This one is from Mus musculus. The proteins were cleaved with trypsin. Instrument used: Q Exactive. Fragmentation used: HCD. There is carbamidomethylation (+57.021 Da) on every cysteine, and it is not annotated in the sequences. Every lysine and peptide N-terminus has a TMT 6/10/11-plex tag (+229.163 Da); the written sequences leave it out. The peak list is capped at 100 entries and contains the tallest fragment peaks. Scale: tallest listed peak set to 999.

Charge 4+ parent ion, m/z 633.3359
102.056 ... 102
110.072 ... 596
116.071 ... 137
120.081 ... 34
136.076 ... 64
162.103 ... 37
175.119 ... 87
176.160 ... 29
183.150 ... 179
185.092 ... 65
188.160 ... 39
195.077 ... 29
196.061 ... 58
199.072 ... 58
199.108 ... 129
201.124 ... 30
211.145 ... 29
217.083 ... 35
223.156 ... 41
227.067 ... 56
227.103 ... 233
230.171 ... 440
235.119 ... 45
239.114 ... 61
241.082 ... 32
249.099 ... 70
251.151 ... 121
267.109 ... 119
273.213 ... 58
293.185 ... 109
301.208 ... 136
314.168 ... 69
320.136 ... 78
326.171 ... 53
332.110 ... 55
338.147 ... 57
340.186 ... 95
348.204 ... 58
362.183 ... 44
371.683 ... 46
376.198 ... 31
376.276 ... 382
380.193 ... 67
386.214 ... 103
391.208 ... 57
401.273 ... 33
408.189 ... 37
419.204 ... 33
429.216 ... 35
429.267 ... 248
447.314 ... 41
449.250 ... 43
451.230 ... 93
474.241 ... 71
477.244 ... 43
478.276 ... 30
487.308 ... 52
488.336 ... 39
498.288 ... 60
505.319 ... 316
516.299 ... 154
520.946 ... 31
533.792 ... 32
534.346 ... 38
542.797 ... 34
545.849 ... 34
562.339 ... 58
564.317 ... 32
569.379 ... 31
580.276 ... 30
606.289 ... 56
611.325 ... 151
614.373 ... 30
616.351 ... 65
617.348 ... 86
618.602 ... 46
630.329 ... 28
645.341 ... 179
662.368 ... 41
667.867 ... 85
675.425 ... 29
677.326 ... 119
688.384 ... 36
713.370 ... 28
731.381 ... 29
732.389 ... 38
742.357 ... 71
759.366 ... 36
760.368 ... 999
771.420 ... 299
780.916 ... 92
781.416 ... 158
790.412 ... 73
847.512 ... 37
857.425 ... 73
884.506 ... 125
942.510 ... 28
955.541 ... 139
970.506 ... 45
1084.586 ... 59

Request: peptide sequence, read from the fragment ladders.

The neutral mass is 2529.314 Da for the 4+ precursor at m/z 633.3359.

y-ion ladder, read starting at the C-terminus, from H2O plus a proton (19.018):
y1 376.276: +357.258 = K(+229.16)
y2 505.319: +129.043 = E
y4 771.420: +266.101 = maybe E + H; order not shown
y5 884.506: +113.086 = L/I
y6 955.541: +71.035 = A
y7 1084.586: +129.045 = E
The whole peptide (MH+) lies 1445.74 above the last y ion, matching an open gap

b ladder, read from the N-terminal end, beginning with a proton (1.007):
b1 301.208: +300.201 = A with the terminal +229.16
b2 429.267: +128.059 = Q
b3 516.299: +87.032 = S
b4 645.341: +129.042 = E
b5 760.368: +115.027 = D
b6 857.425: +97.057 = P
b7 970.506: +113.081 = L/I

Joining the ladders at b 970.506 and y 1084.586: 476.24 = an open gap

The steps fix AQSEDPL[476.24 Da]EAL[266.101 Da]EK, where a mass stands for residues that they leave open. L is written for L/I.

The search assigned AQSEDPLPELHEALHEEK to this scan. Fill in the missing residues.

476.24 = PELH (calculated 476.238)
266.101 = HE (calculated 266.102)
Total: 2529.312 Da calculated, 2529.314 Da from the precursor.

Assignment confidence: secure, 99%
Ions assigned:
- 376.28: y1
- 505.32: y2
- 771.42: y4
- 386.21: y4 2+
- 884.51: y5
- 955.54: y6
- 478.28: y6 2+
- 1084.59: y7
- 542.80: y7 2+
- 611.33: y8 2+
- 667.87: y9 2+
- 732.39: y10 2+
- 780.92: y11 2+
- 520.95: y11 3+
- 301.21: b1
- 429.27: b2
- 516.30: b3
- 645.34: b4
- 760.37: b5
- 857.43: b6
- 970.51: b7
- 487.31: y2-H2O
- 616.35: y3-H2O
- 533.79: y7-H2O 2+
- 498.29: b3-H2O
- 742.36: b5-H2O
- 273.21: a1
- 401.27: a2
- 617.35: a4
- 942.51: a7
- 183.15: int(PL-CO)
- 199.07: int(SE-H2O)
- 199.11: int(PE-CO)
- 211.15: int(PL)
- 217.08: int(SE)
- 223.16: int(LH-CO)
- 227.10: int(PE)
- 239.11: int(HE-CO)
- 249.10: int(HE-H2O)
- 251.15: int(LH)
- 267.11: int(HE)
- 320.14: int(HEA-H2O)
- 326.17: int(DPL)
- 332.11: int(SED)
- 338.15: int(HEA)
- 340.19: int(LPE)
- 362.18: int(ELH-H2O)
- 380.19: int(ELH)
- 451.23: int(LHEA)
- 477.24: int(PELH)
- 606.29: int(PELHE)
- 677.33: int(PELHEA)
- 102.06: immonium E
- 110.07: immonium H
- 230.17: whole tag
- 781.42: y11 2+ isotope